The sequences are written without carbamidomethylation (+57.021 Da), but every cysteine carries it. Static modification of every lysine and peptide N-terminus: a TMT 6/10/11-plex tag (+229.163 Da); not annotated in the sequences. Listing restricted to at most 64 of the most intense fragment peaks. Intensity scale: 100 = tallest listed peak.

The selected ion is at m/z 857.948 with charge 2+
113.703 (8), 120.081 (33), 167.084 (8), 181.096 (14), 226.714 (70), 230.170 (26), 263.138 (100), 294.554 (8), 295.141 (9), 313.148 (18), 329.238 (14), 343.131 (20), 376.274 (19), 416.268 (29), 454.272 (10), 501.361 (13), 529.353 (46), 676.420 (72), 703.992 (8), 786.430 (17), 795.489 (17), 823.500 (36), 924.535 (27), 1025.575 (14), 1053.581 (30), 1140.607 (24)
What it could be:
1. VSLFFTESPTNPF 99%
Modified residues: only the fixed ones
Formula: C79[13C]4H120N15[15N]O23
Calculated mass: 1713.8817 Da
Matched intensity: 66%
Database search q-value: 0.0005
Peptide ends: one end was not made by the enzyme
Order not fixed by the main ion series: F5-T6, P9-N11, P12-F13
Assigned peaks: y2 = 263.138, b1 = 329.238, b2 = 416.268, b3 = 529.353, b4 = 676.420, b6 = 924.535, b7 = 1053.581, b8 = 1140.607, a3 = 501.361, a7 = 1025.575, int. FF = 295.141, int. PTN = 313.148, F immonium = 120.081, whole tag = 230.170

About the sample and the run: This sample is of Arabidopsis thaliana origin. Recorded for this sample: material: whole seedlings. Enzyme: trypsin. MS instrument: Q Exactive | fragmentation: HCD.